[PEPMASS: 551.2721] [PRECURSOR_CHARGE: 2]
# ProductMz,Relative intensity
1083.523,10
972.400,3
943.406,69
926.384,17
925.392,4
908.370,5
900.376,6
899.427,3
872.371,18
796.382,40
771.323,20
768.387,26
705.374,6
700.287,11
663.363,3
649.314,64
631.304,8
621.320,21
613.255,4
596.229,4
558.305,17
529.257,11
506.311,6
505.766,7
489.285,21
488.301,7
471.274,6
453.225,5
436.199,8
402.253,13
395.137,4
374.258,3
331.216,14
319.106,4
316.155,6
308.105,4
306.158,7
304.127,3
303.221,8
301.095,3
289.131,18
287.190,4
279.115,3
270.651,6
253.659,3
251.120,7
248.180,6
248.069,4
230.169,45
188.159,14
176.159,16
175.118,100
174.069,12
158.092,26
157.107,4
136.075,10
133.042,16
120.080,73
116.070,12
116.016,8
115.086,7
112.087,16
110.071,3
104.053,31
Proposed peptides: {"(+229.16)-TASC(+57.02)FMR": 0.99}
Formula: C43[13C]4H77N12[15N]O13S2
Monoisotopic mass: 1100.5310 Da
Mass error: -1.2 ppm
Matched intensity: 68%
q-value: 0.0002
Observed mass: 1100.530 Da
Stretches of unproven order: none
Peak identities:
mz,ion
175.12,y1
306.16,y2
453.23,y3
613.26,y4
700.29,y5
771.32,y6
331.22,b1
402.25,b2
489.29,b3
649.31,b4
796.38,b5
157.11,y1-H2O
158.09,y1-NH3
289.13,y2-NH3
436.20,y3-NH3
596.23,y4-NH3
471.27,b3-H2O
631.30,b4-H2O
303.22,a1
374.26,a2
621.32,a4
768.39,a5
248.07,SC(+57.02) internal
251.12,FM-CO internal
279.12,FM internal
301.10,ASC(+57.02)-H2O internal
308.11,C(+57.02)F internal
319.11,ASC(+57.02) internal
395.14,SC(+57.02)F internal
104.05,imm M
112.09,imm R-NH3
120.08,imm F
133.04,imm C(cam)
230.17,whole tag

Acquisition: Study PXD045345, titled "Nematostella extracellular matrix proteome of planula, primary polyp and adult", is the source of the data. The biological material was derived from Nematostella vectensis. Sample conditions: material: decellularized mesoglea (extracellular matrix). Proteolytic enzyme: trypsin. Note that the instrument was Q Exactive.